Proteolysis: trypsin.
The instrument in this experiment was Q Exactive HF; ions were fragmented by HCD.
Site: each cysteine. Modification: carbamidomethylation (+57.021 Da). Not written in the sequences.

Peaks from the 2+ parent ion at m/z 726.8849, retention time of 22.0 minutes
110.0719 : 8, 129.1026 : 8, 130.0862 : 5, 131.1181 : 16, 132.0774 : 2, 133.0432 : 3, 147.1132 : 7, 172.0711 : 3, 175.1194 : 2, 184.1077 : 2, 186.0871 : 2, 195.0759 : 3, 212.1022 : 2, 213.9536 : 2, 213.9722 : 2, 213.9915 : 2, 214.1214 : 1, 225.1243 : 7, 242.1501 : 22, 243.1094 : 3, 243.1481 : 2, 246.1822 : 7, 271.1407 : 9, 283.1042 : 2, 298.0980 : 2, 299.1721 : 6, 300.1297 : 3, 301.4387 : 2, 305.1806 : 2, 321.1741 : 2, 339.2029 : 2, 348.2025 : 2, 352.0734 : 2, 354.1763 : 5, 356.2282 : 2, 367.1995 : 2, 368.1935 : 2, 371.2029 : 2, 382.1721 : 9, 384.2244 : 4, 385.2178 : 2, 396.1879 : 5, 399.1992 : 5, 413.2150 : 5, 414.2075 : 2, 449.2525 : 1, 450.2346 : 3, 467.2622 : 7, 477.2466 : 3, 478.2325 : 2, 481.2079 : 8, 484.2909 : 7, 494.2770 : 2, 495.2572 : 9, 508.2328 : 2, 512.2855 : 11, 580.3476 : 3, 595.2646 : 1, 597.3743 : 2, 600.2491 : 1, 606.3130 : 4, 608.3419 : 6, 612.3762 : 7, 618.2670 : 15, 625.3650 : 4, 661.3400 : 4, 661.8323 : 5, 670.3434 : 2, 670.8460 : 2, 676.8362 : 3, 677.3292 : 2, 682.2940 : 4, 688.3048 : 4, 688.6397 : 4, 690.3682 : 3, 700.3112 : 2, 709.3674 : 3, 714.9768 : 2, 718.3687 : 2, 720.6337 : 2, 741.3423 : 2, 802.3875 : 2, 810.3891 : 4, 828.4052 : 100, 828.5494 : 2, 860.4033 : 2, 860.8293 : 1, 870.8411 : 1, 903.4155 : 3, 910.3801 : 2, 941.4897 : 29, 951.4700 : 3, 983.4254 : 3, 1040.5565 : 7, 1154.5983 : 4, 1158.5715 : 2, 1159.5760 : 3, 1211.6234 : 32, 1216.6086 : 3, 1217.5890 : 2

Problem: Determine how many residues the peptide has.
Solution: Residues: 13.

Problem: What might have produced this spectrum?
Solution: LQGNVIPIHCSSK - 0.99

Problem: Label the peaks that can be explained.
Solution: 110.0719 (imm. H); 129.1026 (y1-H2O); 130.0862 (y1-NH3); 133.0432 (imm. C(cam)); 147.1132 (y1); 172.0711 (int(GN)); 186.0871 (int(QG)); 225.1243 (b2-NH3); 242.1501 (b2); 271.1407 (int(GNV)); 298.0980 (int(HC)); 299.1721 (b3); 300.1297 (int(QGN)); 321.1741 (y3); 348.2025 (int(PIH)); 384.2244 (int(GNVI)); 385.2178 (a4); 396.1879 (b4-NH3); 399.1992 (int(QGNV)); 413.2150 (b4); 481.2079 (y4); 484.2909 (a5); 494.2770 (b5-H2O); 495.2572 (b5-NH3); 508.2328 (int(PIHC)); 512.2855 (b5); 595.2646 (int(PIHCS)); 597.3743 (a6); 606.3130 (y11^2); 608.3419 (b6-NH3); 618.2670 (y5); 625.3650 (b6); 661.3400 (y12-H2O^2); 661.8323 (y12-NH3^2); 670.3434 (y12^2); 670.8460 (y12^2 M+1); 682.2940 (int(PIHCSS)); 718.3687 (precursor-NH3^2); 810.3891 (y7-H2O); 828.4052 (y7); 941.4897 (y8); 1040.5565 (y9); 1154.5983 (y10); 1211.6234 (y11)

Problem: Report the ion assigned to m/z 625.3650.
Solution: m/z 625.3650 is identified as b6, representing the first 6 residues (LQGNVI), charge 1+.

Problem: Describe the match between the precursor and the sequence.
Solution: The m/z should be 726.8850 in theory, so the error is -0.2 ppm.

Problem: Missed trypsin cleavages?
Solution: No.